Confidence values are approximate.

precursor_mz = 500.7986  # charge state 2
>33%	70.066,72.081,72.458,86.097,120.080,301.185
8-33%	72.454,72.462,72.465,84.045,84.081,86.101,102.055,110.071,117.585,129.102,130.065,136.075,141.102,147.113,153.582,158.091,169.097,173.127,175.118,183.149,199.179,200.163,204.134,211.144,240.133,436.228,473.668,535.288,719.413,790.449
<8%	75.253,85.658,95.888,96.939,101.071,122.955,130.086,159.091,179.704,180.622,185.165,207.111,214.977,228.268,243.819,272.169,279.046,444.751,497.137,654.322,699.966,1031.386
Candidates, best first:
- LPAALVFNR	0.98
Modified residues: none | Formula: C47H77N13O11 | Precursor mass error: -3.9 ppm | Matched intensity: 50% | Bond coverage: 4 of 8 | Source protein: Vitamin B12-dependent ribonucleotide reductase (nrdZ, A0A0K2GB93) | Observed mass: 999.583 Da
Marked peaks:
imm. P 70.066
imm. V 72.081
imm. L/I 86.097
imm. F 120.080
internal PA-CO 141.102
y1-NH3 158.091
internal PA 169.097
y1 175.118
a2 183.149
b2 211.144
internal PAA 240.133
y3 436.228
y6 719.413
y7 790.449

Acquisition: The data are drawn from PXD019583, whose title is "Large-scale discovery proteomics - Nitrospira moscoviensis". Sample from Nitrospira moscoviensis. Sample conditions: run type: fraction series; strain: M-1; genome: NZ_CP011801.1; material: cells; medium: NOB mineral salts medium with nitrite; setting: membrane bioreactor, steady state; extract: soluble protein fraction, high pH reversed-phase fractionated; fraction: high pH fraction 8. Proteolysis was carried out with trypsin. Instrument for these spectra: Q Exactive.